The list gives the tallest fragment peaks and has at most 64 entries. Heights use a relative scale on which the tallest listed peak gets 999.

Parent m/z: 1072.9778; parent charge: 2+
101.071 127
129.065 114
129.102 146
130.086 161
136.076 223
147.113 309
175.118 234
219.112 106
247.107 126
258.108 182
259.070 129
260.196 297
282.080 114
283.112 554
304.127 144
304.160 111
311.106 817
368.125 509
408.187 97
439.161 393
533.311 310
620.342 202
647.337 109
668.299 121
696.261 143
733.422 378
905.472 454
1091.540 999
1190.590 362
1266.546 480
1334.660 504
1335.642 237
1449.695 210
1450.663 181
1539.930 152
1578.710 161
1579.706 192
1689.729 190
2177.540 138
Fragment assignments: 101.071 is immonium Q, 129.065 is internal GA, 129.102 is y1-H2O, 130.086 is y1-NH3, 136.076 is immonium Y, 147.113 is y1, 247.107 is b2-CH4SO, 258.108 is internal QE, 260.196 is y2, 283.112 is a2, 304.127 is b3-CH4SO, 311.106 is b2, 368.125 is b3, 439.161 is b4, 533.311 is y4, 620.342 is y5, 696.261 is b6, 733.422 is y6, 905.472 is y8, 1091.540 is y10, 1190.590 is y11, 1334.660 is y13, 1449.695 is y14, 1578.710 is y15, 1579.706 is y15 isotope
Match: M[Oxidation]YGAQEDGSVGEGDLSC[Carbamidomethyl]ILK, 99%
Chemical formula: C88H141N23O35S2
Intensity explained: 77%
Backbone bonds with an ion: 14 of 19
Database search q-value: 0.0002
Measured neutral mass: 2143.941 Da
Order taken from the database: M1-Y2, G8-S9, G11-E12, G13-D14, C17-I18

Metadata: Species sampled: Homo sapiens. Conditions of this sample: strain: VCaP; material: prostate cancer cell line. Protease: trypsin. Which instrument and fragmentation? Q Exactive Plus and HCD.